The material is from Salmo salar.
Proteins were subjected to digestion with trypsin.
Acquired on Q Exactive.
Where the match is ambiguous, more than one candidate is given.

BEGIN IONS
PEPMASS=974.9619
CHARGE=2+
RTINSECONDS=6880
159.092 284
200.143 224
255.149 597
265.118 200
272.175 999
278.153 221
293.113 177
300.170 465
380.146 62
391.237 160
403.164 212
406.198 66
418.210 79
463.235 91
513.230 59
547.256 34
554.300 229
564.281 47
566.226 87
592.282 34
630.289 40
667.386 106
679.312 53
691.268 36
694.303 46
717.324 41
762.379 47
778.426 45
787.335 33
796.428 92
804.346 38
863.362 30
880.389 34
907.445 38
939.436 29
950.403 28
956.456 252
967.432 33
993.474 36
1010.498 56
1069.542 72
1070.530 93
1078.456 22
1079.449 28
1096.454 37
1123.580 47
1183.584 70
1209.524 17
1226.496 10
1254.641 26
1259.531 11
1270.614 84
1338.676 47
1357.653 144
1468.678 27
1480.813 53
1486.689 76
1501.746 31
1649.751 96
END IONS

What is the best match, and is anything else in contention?
#1 WLYESSNIC(cam)ELYLMK: 99%

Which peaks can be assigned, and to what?
159.092: immonium W | 265.118: internal YE-CO | 272.175: a2 | 278.153: y2 | 293.113: internal YE | 300.170: b2 | 380.146: internal YES | 391.237: y3 | 403.164: internal IC(cam)E | 406.198: internal LYE | 463.235: b3 | 554.300: y4 | 564.281: a4 | 566.226: internal C(cam)ELY | 592.282: b4 | 667.386: y5 | 679.312: b5 | 796.428: y6 | 863.362: b7-NH3 | 880.389: b7 | 939.436: y7-NH3 | 956.456: y7 | 993.474: b8 | 1069.542: y8 | 1183.584: y9 | 1270.614: y10 | 1357.653: y11 | 1468.678: y12-H2O | 1486.689: y12 | 1649.751: y13

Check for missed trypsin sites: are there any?
Count: 0.

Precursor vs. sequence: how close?
A theoretical m/z of 974.9628 puts the error at -0.9 ppm.